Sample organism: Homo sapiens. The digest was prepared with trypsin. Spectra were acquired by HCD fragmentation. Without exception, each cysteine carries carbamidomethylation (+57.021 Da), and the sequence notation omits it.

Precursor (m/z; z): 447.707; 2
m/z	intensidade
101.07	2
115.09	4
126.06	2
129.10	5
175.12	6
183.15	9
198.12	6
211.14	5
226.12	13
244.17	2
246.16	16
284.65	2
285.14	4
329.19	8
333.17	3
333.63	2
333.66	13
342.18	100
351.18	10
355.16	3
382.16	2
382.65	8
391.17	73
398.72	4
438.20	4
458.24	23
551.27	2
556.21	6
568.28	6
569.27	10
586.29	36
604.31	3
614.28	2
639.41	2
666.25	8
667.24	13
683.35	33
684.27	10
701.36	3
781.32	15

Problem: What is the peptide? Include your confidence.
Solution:
#1 LPQET(ph)AR | almost certain, 99%

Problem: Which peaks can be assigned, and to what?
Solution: {"y1": 175.12, "y2": 246.16, "y4": 556.21, "y5": 684.27, "y6": 781.32, "y6++": 391.17, "b2": 211.14, "y3-H3PO4": 329.19, "y4-H3PO4": 458.24, "y5-H3PO4": 586.29, "y5-H2O": 666.25, "y5-NH3": 667.24, "y5-H2O++": 333.63, "y6-H3PO4": 683.35, "y6-H3PO4++": 342.18, "y6-H2O++": 382.16, "y6-NH3++": 382.65, "a2": 183.15, "precursor-H3PO4++": 398.72, "internal PQ-CO": 198.12, "internal PQ": 226.12, "internal PQE": 355.16, "immonium Q": 101.07}

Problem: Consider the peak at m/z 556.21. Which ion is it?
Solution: Identity of m/z 556.21: y4 - the last 4 residues (ETAR), charge 1+.

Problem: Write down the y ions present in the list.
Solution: y1, y2, y4, y5 and y6.